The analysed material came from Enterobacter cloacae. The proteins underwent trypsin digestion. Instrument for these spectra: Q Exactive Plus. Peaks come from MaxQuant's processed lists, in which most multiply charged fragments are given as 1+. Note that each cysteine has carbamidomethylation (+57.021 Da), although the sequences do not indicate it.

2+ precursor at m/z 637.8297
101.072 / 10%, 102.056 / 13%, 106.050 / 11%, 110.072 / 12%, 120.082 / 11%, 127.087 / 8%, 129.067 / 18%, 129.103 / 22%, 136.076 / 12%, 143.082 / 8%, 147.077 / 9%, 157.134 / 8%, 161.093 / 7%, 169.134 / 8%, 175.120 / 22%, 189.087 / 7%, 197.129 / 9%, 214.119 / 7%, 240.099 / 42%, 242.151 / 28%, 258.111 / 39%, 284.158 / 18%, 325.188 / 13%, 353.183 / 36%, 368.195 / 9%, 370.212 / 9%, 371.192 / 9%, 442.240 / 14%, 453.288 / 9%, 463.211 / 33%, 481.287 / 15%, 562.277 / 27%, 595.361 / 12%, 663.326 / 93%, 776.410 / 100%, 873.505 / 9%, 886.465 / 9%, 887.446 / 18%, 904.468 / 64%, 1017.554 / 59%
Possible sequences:
1. EQLQLTVCQR [0.99]
Formula: C52H91N17O18S
Explained intensity: 70%
Cleavages seen: 7 of 9
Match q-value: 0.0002
Order taken from the database: E1-Q2, C8-Q9
Annotation: immonium Q at 101.072, a1 at 102.056, y1 at 175.120, b2-H2O at 240.099, QL internal at 242.151, b2 at 258.111, b3-H2O at 353.183, QLQ internal at 370.212, b3 at 371.192, y3 at 463.211, y4 at 562.277, y5 at 663.326, y6 at 776.410, y7-H2O at 886.465, y7-NH3 at 887.446, y7 at 904.468, y8 at 1017.554